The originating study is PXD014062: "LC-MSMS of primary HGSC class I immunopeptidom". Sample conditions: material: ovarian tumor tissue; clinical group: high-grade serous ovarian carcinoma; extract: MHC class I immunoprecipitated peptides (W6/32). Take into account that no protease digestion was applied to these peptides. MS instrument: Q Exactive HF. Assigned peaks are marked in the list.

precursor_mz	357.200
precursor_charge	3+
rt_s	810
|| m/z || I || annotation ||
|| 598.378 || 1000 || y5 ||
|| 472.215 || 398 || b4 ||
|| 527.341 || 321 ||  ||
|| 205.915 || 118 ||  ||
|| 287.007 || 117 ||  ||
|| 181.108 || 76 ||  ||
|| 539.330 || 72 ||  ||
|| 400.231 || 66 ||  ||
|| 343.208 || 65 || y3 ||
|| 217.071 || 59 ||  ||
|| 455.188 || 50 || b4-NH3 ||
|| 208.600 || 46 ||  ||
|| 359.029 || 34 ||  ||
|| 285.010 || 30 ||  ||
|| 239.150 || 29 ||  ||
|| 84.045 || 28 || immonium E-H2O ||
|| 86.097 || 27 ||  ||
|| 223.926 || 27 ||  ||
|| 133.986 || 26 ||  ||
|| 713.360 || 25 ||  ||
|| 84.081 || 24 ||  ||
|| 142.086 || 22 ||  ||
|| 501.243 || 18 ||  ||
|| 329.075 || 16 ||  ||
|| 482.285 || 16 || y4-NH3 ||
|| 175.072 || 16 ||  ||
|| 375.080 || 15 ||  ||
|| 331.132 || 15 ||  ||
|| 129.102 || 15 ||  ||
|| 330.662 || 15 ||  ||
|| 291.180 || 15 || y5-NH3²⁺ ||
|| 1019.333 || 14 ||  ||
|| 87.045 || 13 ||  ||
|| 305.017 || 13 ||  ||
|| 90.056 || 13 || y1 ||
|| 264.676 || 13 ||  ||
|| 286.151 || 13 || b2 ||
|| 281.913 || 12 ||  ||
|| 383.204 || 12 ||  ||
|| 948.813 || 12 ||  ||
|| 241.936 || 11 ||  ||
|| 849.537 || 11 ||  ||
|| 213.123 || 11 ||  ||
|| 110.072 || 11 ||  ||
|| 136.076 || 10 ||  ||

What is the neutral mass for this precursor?
1068.578 Da = 3 × (m/z − 1.00728).

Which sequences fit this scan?
READVRPRA (0.99)